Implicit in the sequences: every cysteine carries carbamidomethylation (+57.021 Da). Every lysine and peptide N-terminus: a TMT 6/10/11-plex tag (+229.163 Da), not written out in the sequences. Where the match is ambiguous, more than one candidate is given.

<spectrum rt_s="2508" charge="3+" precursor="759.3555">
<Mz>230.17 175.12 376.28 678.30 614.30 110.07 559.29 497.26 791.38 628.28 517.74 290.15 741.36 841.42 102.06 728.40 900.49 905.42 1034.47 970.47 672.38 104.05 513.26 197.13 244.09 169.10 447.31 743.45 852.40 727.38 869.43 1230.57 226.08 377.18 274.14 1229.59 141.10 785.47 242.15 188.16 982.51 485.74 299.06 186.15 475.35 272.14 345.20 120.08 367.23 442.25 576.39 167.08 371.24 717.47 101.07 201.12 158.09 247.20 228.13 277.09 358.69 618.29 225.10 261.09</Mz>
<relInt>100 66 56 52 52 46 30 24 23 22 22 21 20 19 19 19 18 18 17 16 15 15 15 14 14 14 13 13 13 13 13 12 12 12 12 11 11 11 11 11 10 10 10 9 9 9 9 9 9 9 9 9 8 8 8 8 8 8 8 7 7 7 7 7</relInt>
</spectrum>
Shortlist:
1. M[Oxidation]EGDLNEMEIQLNHSN[Deamidated]R: leaning, 80%
2. M[Oxidation]EGDLNEMEIQLN[Deamidated]HSNR: doubtful, 20%
Positional isomers that this scan does not fully resolve.
Fragment ions for the leading candidate:
ion	m/z
immonium Q	101.07
immonium E	102.06
immonium M	104.05
immonium H	110.07
y_1-NH3	158.09
y_1	175.12
whole tag	230.17
y_2-H2O	272.14
y_2	290.15
y_3	377.18
b_2-CH4SO	442.25
b_4-CH4SO	614.30
y_5	628.28
b_4	678.30
b_5-CH4SO	727.38
y_6	741.36
b_5	791.38
b_6-CH4SO	841.42
y_7-NH3	852.40
y_7	869.43
b_6	905.42
b_7-CH4SO	970.47
y_8	982.51
b_7	1034.47

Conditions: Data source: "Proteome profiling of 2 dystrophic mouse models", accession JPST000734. Origin (species): Mus musculus. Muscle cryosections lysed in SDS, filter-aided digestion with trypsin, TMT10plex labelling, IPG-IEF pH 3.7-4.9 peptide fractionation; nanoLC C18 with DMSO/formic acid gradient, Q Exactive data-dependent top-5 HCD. enzyme=trypsin. Instrument = Q Exactive; fragmentation = HCD.